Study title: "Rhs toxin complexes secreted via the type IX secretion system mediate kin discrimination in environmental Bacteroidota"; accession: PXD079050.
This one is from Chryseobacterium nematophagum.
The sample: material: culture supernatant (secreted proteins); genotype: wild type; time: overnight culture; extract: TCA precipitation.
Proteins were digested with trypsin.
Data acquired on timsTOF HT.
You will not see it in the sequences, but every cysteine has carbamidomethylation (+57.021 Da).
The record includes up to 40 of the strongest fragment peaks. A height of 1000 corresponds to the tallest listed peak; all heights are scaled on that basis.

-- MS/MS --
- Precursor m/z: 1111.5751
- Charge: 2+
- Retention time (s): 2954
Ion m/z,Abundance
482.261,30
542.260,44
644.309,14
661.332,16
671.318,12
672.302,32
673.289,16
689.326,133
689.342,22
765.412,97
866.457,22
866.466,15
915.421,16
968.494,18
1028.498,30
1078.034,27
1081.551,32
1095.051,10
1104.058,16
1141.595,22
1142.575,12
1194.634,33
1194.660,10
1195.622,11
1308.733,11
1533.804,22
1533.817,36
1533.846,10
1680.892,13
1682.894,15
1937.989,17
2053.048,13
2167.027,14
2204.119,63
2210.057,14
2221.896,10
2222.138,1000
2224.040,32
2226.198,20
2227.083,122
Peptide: LGNQEFPEILNTTPSVYATK [probable]
Elemental formula: C100H156N24O33; Theoretical neutral mass: 2221.1267 Da; Precursor error: +4.0 ppm; Explained intensity: 75%; Cleavages seen: 9 of 19; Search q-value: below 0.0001; Precursor neutral mass: 2221.136 Da; Order taken from the database: L1-N3, Q4-E5, P7-E8, N11-T12, P14-V16, Y17-K20
Peaks accounted for: {"y4": 482.261, "b5": 542.260, "a6": 661.332, "b6-18": 671.318, "b6-17": 672.302, "b6": 689.326, "y7": 765.412, "y8": 866.466, "b8": 915.421, "b9": 1028.498, "y10": 1081.551, "b10": 1141.595, "y11": 1194.634, "y14": 1533.817, "y15": 1680.892, "y17": 1937.989, "p": 2222.138}